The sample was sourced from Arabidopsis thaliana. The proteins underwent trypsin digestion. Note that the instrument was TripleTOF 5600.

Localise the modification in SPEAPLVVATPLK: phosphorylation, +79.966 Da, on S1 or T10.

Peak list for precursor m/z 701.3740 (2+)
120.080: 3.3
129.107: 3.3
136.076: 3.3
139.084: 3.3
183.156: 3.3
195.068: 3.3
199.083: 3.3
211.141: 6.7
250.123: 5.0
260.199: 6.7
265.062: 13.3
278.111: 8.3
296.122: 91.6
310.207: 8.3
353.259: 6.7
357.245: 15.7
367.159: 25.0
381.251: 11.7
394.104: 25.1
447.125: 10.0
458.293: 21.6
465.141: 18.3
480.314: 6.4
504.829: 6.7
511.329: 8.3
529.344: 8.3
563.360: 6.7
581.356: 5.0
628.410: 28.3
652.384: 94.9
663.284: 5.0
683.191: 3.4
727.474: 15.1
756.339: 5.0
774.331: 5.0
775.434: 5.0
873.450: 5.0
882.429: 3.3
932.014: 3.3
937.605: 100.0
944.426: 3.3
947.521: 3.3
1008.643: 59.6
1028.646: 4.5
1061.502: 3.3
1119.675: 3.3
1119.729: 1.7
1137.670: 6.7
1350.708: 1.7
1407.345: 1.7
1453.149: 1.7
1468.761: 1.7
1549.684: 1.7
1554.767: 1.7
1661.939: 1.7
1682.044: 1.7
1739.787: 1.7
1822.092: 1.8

A modification at S1 accounts for y6 at 628.410, y9 at 937.605 and y10 at 1008.643, whereas one at T10 does not. The modification resides on S1; written in full, S(+79.97)PEAPLVVATPLK.

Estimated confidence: very high
Ions assigned: 260.199 y2, 265.062 b2, 296.122 b3-98, 357.245 y3, 367.159 b4-98, 381.251 internal-APLV, 394.104 b3, 447.125 b4-18, 458.293 y4, 465.141 b4, 504.829 y10^2, 511.329 y5-18, 529.344 y5, 628.410 y6, 652.384 parent-98^2, 727.474 y7, 756.339 b7-18, 774.331 b7, 775.434 b8-98, 937.605 y9, 947.521 b10-98, 1008.643 y10, 1119.675 y11-18, 1137.670 y11